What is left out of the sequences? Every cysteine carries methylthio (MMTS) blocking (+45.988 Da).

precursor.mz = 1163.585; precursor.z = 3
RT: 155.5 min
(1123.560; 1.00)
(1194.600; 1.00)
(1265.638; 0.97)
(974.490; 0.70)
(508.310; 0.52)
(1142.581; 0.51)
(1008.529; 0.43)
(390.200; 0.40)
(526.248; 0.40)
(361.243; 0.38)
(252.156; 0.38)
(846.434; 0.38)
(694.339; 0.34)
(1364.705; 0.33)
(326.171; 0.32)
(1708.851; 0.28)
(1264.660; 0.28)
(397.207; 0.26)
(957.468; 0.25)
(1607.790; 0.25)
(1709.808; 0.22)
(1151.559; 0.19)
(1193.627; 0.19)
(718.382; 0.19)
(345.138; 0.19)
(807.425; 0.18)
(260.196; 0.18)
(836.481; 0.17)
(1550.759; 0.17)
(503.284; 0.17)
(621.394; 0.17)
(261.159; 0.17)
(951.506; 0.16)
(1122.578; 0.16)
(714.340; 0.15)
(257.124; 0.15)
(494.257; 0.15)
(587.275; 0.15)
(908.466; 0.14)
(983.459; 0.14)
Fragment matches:
260.196 → y2 +IK
361.243 → y3 +T
508.310 → y4 +F
621.394 → y5 +L
836.481 → y7 +NT
951.506 → y8 +D
1008.529 → y9 +G
1123.560 → y10 +N(deam)
1194.600 → y11 +A
1265.638 → y12 +A
1364.705 → y13 +V
1550.759 → y15 +GE
1607.790 → y16 +G
1708.851 → y17 +T
261.159 → b2 +FI
390.200 → b3 +E
503.284 → b4 +L
718.382 → b6 +SQ
846.434 → b7 +Q
974.490 → b8 +Q
1142.581 → b10 +PA
957.468 → b8-NH3
257.124 → internal-QQ
326.171 → internal-PVE
345.138 → internal-TGGE
397.207 → internal-APVE
494.257 → internal-PAPVE
526.248 → internal-PVEAE
Matches:
1. FIELSQQQPAPVEAEITGGEVAAN(deam)GDNTLFTIK - 98%
Mods: deamidation on N24
Molecular formula: C154H242N38O54
Monoisotopic mass: 3487.7359 Da
Cleavages seen: 21 of 32
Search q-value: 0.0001
Precursor neutral mass: 3487.733 Da
Order not fixed by the main ion series: F1-I2, S5-Q6, P9-A10, P11-I16, G19-E20, N27-T28, I32-K33

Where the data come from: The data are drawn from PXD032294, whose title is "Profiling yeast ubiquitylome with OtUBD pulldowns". The sample was sourced from Saccharomyces cerevisiae. Experimental condition: material: whole cell lysate, affinity pulldown eluate; medium: YPD; time: mid-exponential phase. The protein sample was treated with trypsin for digestion. Note that the instrument was Q Exactive.